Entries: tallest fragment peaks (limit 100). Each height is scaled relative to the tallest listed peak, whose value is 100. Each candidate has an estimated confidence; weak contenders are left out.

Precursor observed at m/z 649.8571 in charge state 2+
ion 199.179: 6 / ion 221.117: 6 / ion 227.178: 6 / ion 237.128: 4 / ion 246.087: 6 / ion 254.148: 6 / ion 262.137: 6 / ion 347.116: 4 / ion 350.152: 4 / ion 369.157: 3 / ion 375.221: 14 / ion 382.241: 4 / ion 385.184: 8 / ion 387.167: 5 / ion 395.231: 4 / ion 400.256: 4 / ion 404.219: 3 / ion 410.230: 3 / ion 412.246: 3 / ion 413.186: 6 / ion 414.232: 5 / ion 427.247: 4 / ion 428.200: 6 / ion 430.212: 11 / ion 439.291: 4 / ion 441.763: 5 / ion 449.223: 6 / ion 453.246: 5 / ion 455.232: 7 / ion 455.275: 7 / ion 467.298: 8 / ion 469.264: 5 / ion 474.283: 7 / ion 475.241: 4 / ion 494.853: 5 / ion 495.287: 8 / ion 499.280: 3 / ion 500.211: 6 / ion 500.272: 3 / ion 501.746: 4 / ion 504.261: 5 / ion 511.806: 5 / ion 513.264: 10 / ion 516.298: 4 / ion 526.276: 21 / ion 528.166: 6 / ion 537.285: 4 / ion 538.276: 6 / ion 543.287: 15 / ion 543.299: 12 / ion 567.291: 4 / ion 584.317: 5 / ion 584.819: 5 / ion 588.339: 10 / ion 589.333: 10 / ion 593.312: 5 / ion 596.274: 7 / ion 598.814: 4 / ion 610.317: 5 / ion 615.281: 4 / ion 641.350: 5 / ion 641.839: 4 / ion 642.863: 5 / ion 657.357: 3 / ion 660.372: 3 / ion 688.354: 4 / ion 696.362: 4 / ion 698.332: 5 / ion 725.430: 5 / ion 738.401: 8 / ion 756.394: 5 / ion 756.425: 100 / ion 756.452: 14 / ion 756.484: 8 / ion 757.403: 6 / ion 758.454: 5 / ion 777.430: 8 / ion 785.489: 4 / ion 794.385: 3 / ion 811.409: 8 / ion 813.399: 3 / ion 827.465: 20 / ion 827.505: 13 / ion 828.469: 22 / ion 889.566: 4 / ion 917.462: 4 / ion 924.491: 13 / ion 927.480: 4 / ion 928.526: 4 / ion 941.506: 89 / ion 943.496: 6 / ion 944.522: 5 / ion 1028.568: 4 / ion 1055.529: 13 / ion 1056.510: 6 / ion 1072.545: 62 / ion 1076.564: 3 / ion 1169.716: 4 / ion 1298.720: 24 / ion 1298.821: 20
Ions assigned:
* 262.137 = y2
* 375.221 = y3
* 474.283 = y4
* 588.339 = y5
* 756.425 = y7
* 827.465 = y8
* 414.232 = y8^2
* 941.506 = y9
* 1072.545 = y10
* 593.312 = y11^2
* 227.178 = b2
* 543.299 = b5
* 924.491 = b9
* 738.401 = y7-18
* 1055.529 = y10-17
* 584.317 = y11-18^2
* 455.232 = b4-17
* 526.276 = b5-17
* 199.179 = a2
* 641.350 = p-17^2
* 1298.720 = p
* 430.212 = internal LMNA
* 610.317 = internal PANVLD
* 584.819 = y11-18^2 iso1
Peptide: LLMNAPANVLDK, almost certain
Molecular formula: C57H99N15O17S
Theoretical neutral mass: 1297.7064 Da
Precursor error: -5.2 ppm
Share of listed intensity explained: 51%
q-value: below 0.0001
Protein match: Aspartate--tRNA(Asp/Asn) ligase (aspS, Q9A734)
Residues: 583-594
Species: Caulobacter vibrioides
Observed mass: 1297.700 Da
Cleavage: one end was not made by the enzyme
Stretches of unproven order: P6-A7, D11-K12

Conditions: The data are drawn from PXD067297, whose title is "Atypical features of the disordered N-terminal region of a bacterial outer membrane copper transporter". Taxonomy: Caulobacter vibrioides NA1000. Conditions of this sample: strain: NA1000; medium: PYE. The protein sample was treated with trypsin for digestion. Which instrument? timsTOF Pro.